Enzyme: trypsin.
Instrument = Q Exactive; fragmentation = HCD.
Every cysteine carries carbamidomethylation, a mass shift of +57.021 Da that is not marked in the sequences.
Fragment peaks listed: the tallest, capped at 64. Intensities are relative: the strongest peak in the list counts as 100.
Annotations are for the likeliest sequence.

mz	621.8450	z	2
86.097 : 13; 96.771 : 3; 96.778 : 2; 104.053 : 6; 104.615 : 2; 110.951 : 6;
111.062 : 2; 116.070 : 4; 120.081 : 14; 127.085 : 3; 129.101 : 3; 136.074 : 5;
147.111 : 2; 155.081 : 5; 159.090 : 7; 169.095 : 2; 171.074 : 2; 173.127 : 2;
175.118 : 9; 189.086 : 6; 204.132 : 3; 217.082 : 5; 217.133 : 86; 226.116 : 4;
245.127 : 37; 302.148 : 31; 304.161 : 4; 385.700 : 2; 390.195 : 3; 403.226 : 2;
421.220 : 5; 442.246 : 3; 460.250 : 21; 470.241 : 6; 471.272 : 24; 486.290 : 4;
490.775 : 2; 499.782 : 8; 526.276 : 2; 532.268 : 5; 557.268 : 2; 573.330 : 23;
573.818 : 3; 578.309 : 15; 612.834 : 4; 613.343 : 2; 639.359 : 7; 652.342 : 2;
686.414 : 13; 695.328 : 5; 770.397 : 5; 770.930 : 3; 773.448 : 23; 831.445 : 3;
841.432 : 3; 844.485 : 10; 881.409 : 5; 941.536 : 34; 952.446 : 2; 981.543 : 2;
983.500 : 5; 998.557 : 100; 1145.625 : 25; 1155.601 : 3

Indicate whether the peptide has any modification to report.
No modification to report.

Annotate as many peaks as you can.
175.118: y1 | 304.161: y2 | 403.226: y3 | 460.250: y4 | 573.330: y5 | 686.414: y6 | 773.448: y7 | 844.485: y8 | 941.536: y9 | 471.272: y9(2+) | 998.557: y10 | 499.782: y10(2+) | 1145.625: y11 | 245.127: b2 | 302.148: b3 | 470.241: b5 | 557.268: b6 | 490.775: y10-H2O(2+) | 652.342: b7-H2O | 217.133: a2 | 612.834: precursor-H2O(2+) | 127.085: GP-CO internal | 155.081: GP internal | 169.095: PA internal | 226.116: GPA internal | 86.097: L/I immonium | 120.081: F immonium

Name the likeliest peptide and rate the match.
PFGPASLLGVER
Est. probability: 0.99

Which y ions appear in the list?
y1, y2, y3, y4, y5, y6, y7, y8, y9, y10 and y11.

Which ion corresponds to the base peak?
The peak at m/z 998.557 comes from y10, that is, the last 10 residues (GPASLLGVER), charge 1+.